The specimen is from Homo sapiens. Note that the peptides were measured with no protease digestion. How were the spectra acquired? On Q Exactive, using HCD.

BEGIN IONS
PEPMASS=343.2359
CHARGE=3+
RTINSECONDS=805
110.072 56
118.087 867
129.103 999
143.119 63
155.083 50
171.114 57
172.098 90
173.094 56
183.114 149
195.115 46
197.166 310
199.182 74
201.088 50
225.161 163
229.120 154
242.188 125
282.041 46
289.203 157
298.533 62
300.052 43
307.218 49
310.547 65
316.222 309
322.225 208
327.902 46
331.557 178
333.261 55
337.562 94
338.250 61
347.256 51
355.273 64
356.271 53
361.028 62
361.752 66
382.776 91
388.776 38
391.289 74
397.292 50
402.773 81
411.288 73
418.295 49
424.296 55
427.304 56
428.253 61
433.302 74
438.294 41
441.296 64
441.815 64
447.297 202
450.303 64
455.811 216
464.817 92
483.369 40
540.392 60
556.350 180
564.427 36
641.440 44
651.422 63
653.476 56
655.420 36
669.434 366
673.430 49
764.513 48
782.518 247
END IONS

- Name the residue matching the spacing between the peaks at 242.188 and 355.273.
  Here the gap is 113.085, a match for leucine or isoleucine (L/I) with its residue mass of 113.084.

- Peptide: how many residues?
  Number of residues: 9.

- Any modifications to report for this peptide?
  Negative.

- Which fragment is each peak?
  118.087 y1+, 225.161 b2-NH3+, 229.120 y2-H2O+, 242.188 b2+, 337.562 parent-NH3+++, 338.250 b3-NH3+, 347.256 b6-NH3++, 355.273 b3+, 356.271 KKV internal, 382.776 b7-NH3++, 391.289 b7++, 427.304 KKVA internal, 428.253 KVAE internal, 441.296 y8-H2O++, 447.297 b8-NH3++, 450.303 y8++, 455.811 b8++, 483.369 b4+, 655.420 y6-H2O+, 673.430 y6+

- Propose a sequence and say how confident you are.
  KIIKKVAEV (very strong, 98%)

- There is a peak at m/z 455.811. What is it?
  Peak at m/z 455.811, assigned b8++: the first 8 residues (KIIKKVAE), charge 2+.

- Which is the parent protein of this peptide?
  Thialysine N-epsilon-acetyltransferase (SAT2, Q96F10), residues 108 to 116.

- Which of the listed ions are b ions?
  b2, b3, b4, b7 and b8.